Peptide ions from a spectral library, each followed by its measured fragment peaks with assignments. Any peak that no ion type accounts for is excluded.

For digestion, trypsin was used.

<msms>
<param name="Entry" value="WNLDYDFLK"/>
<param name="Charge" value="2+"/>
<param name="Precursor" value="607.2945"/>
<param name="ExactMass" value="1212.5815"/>
<peak_mz>284.0988 301.1269 407.2614 414.2068 522.2843 685.3502 790.2941 800.3763 913.4604 1010.4825</peak_mz>
<rel_int>44 31 6 13 20 100 18 25 79 8</rel_int>
<label>"b2-NH3+" "b2+" "y3+" "b3+" "y4+" "y5+" "b6-NH3+" "y6+" "y7+" "y8-NH3+"</label>
</msms>
Confidence: almost certain, 99%

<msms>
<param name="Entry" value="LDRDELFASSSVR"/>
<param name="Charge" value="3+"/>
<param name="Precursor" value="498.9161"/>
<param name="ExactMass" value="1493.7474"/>
<peak_mz>274.1822 361.2154 371.6815 448.2494 516.2023 517.2631 518.2507 535.2785 588.3109 589.2877 601.2909 606.3157 629.2823 714.3694 724.3522 742.3654 753.3929 861.4415 889.4375 960.4780</peak_mz>
<rel_int>3 9 7 29 3 3 5 100 4 5 20 83 49 28 3 66 14 10 18 5</rel_int>
<label>"y2+" "y3+" "b6++" "y4+" "int DRDE" "y5-H2O+" "y5-NH3+" "y5+" "y6-H2O+" "y6-NH3+" "a5+" "y6+" "b5+" "a6+" "b6-H2O+" "b6+" "y7+" "a7+" "b7+" "b8+"</label>
</msms>
Confidence: almost certain, 99%